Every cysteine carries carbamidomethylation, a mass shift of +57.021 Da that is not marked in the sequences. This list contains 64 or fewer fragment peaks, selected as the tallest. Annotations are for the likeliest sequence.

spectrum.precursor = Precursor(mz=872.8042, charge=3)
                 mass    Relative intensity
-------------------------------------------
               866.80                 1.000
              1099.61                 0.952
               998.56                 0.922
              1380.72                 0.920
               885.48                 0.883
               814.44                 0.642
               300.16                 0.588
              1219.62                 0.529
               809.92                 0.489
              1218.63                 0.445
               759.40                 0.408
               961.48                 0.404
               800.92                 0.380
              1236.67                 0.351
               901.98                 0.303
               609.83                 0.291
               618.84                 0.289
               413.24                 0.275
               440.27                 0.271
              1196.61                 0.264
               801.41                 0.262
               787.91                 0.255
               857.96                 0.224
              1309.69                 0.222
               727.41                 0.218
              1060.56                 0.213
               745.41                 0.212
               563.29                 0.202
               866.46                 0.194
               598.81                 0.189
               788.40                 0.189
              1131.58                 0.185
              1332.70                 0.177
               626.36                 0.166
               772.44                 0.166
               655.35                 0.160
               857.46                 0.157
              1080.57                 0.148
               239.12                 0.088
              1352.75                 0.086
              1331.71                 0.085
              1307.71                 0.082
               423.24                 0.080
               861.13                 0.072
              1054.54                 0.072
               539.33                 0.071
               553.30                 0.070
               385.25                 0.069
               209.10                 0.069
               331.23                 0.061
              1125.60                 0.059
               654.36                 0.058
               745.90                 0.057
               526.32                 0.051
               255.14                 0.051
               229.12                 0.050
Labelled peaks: 440.27 -> y4; 539.33 -> y5 +V; 626.36 -> y6 +S; 727.41 -> y7 +T; 814.44 -> y8 +S; 885.48 -> y9 +A; 998.56 -> y10 +L; 1099.61 -> y11 +T; 1236.67 -> y12 +H; 618.84 -> y12++; 1307.71 -> y13 +A; 654.36 -> y13++; 772.44 -> y23+++; 1054.54 -> b9; 563.29 -> b10++ +A; 1196.61 -> b11 +A; 598.81 -> b11++; 1309.69 -> b12 +L; 655.35 -> b12++; 1380.72 -> b13 +A; 759.40 -> b14++ +H; 809.92 -> b15++ +T; 866.46 -> b16++ +L; 901.98 -> b17++ +A; 255.14 -> y2-NH3; 423.24 -> y4-NH3; 1219.62 -> y12-NH3; 609.83 -> y12-H2O++; 800.92 -> b15-H2O++; 801.41 -> b15-NH3++; 857.46 -> b16-H2O++; 857.96 -> b16-NH3++; 1080.57 -> b21-NH3++; 866.80 -> p-H2O+++; 209.10 -> int AH; 239.12 -> int HT
Plausible peptides: {"WDASRPELVAALAHTLASTSVPAPR": "almost certain, 99%"}
Modified residues: none; Monoisotopic mass: 2615.3820 Da; Mass error: +3.4 ppm; Bond coverage: 14 of 24; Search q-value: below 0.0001; Source protein: Two-component system response regulator (RAM_03910, A0A9R0NRF7); Protein positions: 104-128; Protein's organism: Amycolatopsis mediterranei
Apparently also in the isolation window: AVEILSAVTDADLDALK [z=2] - 300.16 -> b3; 331.23 -> y3; 413.24 -> b4; 526.32 -> b5; 745.41 -> y7; 961.48 -> y9; 1060.56 -> y10; 1131.58 -> y11; 1218.63 -> y12; 1331.71 -> y13

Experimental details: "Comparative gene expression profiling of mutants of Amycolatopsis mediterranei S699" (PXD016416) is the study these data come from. Taxon: Amycolatopsis mediterranei S699. Sample conditions: material: cells. The peptides result from digestion with trypsin. These spectra were measured on Q Exactive.